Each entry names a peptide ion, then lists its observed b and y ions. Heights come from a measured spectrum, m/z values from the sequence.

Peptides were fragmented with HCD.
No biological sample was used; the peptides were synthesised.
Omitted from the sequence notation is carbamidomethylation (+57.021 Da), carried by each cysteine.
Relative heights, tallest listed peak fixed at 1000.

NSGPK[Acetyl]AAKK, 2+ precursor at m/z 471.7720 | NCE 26
- 147.1128	250 (y1)
- 202.0822	610 (b2)
- 259.1037	90 (b3)
- 275.2078	90 (y2)
- 342.7238	250 (y6++)
- 346.2449	40 (y3)
- 371.2345	790 (y7++)
- 414.7505	1000 (y8++)
- 417.2820	140 (y4)
- 668.3362	40 (b7)
- 684.4403	520 (y6)
- 741.4617	930 (y7)
- 796.4312	50 (b8)
- 828.4938	140 (y8)

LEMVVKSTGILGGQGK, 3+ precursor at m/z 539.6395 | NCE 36
- 147.1128	340 (y1)
- 204.1343	300 (y2)
- 243.1339	740 (b2)
- 280.1635	40 (y6++)
- 332.1928	60 (y3)
- 374.1744	50 (b3)
- 389.2143	190 (y4)
- 446.2358	1000 (y5)
- 523.3036	350 (y11++)
- 559.3198	610 (y6)
- 572.8379	110 (y12++)
- 672.4039	50 (y7)
- 687.8923	70 (y14++)
- 729.4254	220 (y8)
- 752.4136	60 (y15++)
- 830.4730	160 (y9)
- 917.5051	560 (y10)
- 945.5074	50 (b9)
- 1045.6000	260 (y11)
- 1144.6685	150 (y12)

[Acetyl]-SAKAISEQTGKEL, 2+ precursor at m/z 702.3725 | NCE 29
- 132.1019	20 (y1)
- 261.1445	60 (y2)
- 329.1819	260 (b3)
- 389.2395	210 (y3)
- 400.2191	1000 (b4)
- 446.2609	260 (y4)
- 508.2564	40 (b10++)
- 513.3031	590 (b5)
- 547.3086	320 (y5)
- 572.3038	60 (b11++)
- 600.3351	120 (b6)
- 602.3326	250 (y11++)
- 636.8251	760 (b12++)
- 637.8512	160 (y12++)
- 675.3672	130 (y6)
- 729.3777	60 (b7)
- 804.4098	160 (y7)
- 857.4363	140 (b8)
- 891.4418	740 (y8)
- 958.4840	100 (b9)
- 1004.5259	530 (y9)
- 1015.5055	130 (b10)
- 1075.5630	630 (y10)
- 1143.6005	130 (b11)
- 1203.6580	50 (y11)

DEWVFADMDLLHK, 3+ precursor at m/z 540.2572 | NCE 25
- 147.1128	70 (y1)
- 245.0768	430 (b2)
- 284.1717	40 (y2)
- 378.7073	30 (y6++)
- 397.2558	30 (y3)
- 431.1561	180 (b3)
- 436.2207	30 (y7++)
- 471.7393	120 (y8++)
- 510.3398	50 (y4)
- 530.2245	30 (b4)
- 545.2735	830 (y9++)
- 594.8077	750 (y10++)
- 625.3668	70 (y5)
- 687.8474	1000 (y11++)
- 756.4073	90 (y6)
- 871.4342	220 (y7)
- 942.4713	350 (y8)
- 1089.5398	510 (y9)
- 1188.6082	40 (y10)

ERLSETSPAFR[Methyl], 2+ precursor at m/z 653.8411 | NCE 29
- 189.1346	330 (y1)
- 286.1510	130 (b2)
- 450.7247	30 (b8++)
- 504.2929	120 (y4)
- 589.3198	1000 (y10++)
- 591.3250	110 (y5)
- 615.3097	110 (b5)
- 692.3726	250 (y6)
- 803.3893	120 (b7)
- 821.4152	140 (y7)
- 908.4472	230 (y8)
- 971.4792	170 (b9)
- 1021.5313	260 (y9)
- 1118.5476	290 (b10)

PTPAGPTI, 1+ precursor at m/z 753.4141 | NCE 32
- 199.1077	140 (b2)
- 233.1496	30 (y2)
- 296.1605	30 (b3)
- 330.2024	190 (y3)
- 367.1976	110 (b4)
- 387.2238	170 (y4)
- 424.2191	160 (b5)
- 458.2609	40 (y5)
- 555.3137	1000 (y6)
- 622.3195	30 (b7)
- 656.3614	100 (y7)

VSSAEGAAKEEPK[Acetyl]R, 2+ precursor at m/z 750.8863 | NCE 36
- 175.1190	220 (y1)
- 187.1077	90 (b2)
- 274.1397	60 (b3)
- 442.2773	670 (y3)
- 450.2509	50 (y7++)
- 514.2802	270 (y9++)
- 571.3198	450 (y4)
- 578.8015	240 (y10++)
- 614.3200	140 (y11++)
- 657.8361	320 (y12++)
- 700.3624	590 (y5)
- 701.3521	360 (y13++)
- 828.4574	580 (y6)
- 899.4945	690 (y7)
- 970.5316	320 (y8)
- 1027.5531	1000 (y9)
- 1059.4952	50 (b11)
- 1156.5957	370 (y10)
- 1227.6328	200 (y11)
- 1314.6648	80 (y12)

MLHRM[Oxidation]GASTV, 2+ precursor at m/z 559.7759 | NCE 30
- 110.0706	92 (imm. H)
- 118.0863	79 (y1)
- 219.1339	316 (y2)
- 245.1318	118 (b2)
- 306.1660	53 (y3)
- 371.6780	105 (b6++)
- 382.1907	224 (b3)
- 407.1966	303 (b7++)
- 437.7136	1000 (y8++)
- 450.7126	329 (b8++)
- 494.2556	224 (y9++)
- 501.2364	329 (b9++)
- 538.2919	66 (b4)
- 737.3610	197 (y7)
- 813.3858	224 (b7)
- 874.4200	421 (y8)
- 900.4178	92 (b8)
- 987.5040	66 (y9)

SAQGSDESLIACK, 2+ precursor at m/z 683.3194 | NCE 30
- 147.1128	280 (y1)
- 159.0764	350 (b2)
- 287.1350	160 (b3)
- 307.1435	490 (y2)
- 344.1565	90 (b4)
- 378.1806	1000 (y3)
- 431.1885	20 (b5)
- 491.2646	410 (y4)
- 604.2848	80 (y11++)
- 604.3487	110 (y5)
- 691.3807	330 (y6)
- 762.2900	20 (b8)
- 820.4233	180 (y7)
- 935.4503	280 (y8)
- 1022.4823	230 (y9)
- 1079.5038	910 (y10)
- 1207.5624	60 (y11)